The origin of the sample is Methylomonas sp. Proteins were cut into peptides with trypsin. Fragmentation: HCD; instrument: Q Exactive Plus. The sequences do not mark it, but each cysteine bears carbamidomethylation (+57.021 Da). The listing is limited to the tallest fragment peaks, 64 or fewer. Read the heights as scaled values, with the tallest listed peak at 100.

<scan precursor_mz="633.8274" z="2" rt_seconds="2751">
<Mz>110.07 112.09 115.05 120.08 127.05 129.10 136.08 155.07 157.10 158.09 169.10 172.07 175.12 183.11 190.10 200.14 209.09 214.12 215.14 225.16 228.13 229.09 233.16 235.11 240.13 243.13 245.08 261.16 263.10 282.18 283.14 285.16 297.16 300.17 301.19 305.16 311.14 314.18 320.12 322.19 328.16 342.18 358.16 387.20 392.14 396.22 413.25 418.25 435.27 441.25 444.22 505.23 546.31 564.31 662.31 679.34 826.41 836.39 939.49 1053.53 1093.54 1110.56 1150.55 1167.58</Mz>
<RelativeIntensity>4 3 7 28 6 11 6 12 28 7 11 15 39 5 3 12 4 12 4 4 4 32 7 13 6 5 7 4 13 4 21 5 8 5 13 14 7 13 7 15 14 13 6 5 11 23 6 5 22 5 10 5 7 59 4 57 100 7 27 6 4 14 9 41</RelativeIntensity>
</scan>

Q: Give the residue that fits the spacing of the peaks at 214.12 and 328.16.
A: Subtraction gives 114.04, which matches the residue mass of asparagine (N) (114.04).

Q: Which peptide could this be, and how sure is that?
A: VGGNLFDELFR
Confidence in the match: firm
Alternative assignments: none in contention

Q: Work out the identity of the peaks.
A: 175.12 (y1) | 322.19 (y2) | 435.27 (y3) | 564.31 (y4) | 679.34 (y5) | 826.41 (y6) | 939.49 (y7) | 1053.53 (y8) | 1110.56 (y9) | 1167.58 (y10) | 157.10 (b2) | 214.12 (b3) | 328.16 (b4) | 441.25 (b5) | 158.09 (y1-NH3) | 305.16 (y2-NH3) | 418.25 (y3-NH3) | 546.31 (y4-H2O) | 662.31 (y5-NH3) | 1093.54 (y9-NH3) | 1150.55 (y10-NH3) | 311.14 (b4-NH3) | 129.10 (a2) | 300.17 (a4) | 413.25 (a5) | 115.05 (int(GG)) | 172.07 (int(GN)) | 200.14 (int(NL-CO)) | 215.14 (int(EL-CO)) | 228.13 (int(NL)) | 229.09 (int(GGN)) | 233.16 (int(LF-CO)) | 235.11 (int(FD-CO)) | 243.13 (int(EL)) | 245.08 (int(DE)) | 261.16 (int(LF)) | 263.10 (int(FD)) | 285.16 (int(GNL)) | 342.18 (int(GGNL)) | 358.16 (int(DEL)) | 392.14 (int(FDE)) | 505.23 (int(LFDE)) | 112.09 (imm. R-NH3) | 120.08 (imm. F)

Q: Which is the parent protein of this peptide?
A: Heat-shock protein Hsp20 (A1507_01805, A0A177N2Z5, Methylomonas koyamae), residues 8 to 18; the same sequence is also encoded elsewhere (other genes: 1).

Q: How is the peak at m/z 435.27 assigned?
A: The ion observed at m/z 435.27 is y3. It represents the last 3 residues (LFR), charge 1+.

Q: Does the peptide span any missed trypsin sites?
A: It has none.